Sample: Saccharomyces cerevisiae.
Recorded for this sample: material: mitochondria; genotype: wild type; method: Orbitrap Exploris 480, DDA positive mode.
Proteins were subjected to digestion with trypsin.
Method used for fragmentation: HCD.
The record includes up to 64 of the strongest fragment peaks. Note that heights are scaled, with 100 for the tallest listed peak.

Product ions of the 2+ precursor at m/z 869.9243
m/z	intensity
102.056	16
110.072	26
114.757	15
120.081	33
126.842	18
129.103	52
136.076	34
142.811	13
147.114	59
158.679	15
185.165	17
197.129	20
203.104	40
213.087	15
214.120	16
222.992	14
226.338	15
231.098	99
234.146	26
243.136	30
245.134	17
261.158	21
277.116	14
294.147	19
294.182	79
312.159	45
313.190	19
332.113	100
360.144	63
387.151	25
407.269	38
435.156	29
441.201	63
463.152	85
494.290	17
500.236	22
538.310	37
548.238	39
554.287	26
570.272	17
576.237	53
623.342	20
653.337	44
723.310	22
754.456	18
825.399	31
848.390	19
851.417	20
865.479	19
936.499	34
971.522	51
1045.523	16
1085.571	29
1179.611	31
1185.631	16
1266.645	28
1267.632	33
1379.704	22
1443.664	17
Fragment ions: 102.056 E immonium | 120.081 F immonium | 129.103 y1-H2O | 147.114 y1 | 203.104 a2 | 213.087 b2-H2O | 231.098 b2 | 234.146 y2 | 360.144 b3 | 494.290 y4 | 623.342 y5 | 865.479 y7 | 936.499 y8 | 1179.611 y10 | 1266.645 y11 | 1379.704 y12
Hits:
1) TEEISNEALEEFISK | very high
Mods: none
Molecular formula: C75H119N17O30
Monoisotopic mass: 1737.8309 Da
Explained intensity: 31%
Bonds covered: 10 of 14
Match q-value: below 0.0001
Source protein: Protein SEY1 (SEY1, Q99287)
Protein's organism: Saccharomyces cerevisiae
Order not fixed by the main ion series: T1-E2, N6-E7, L9-E10, F12-I13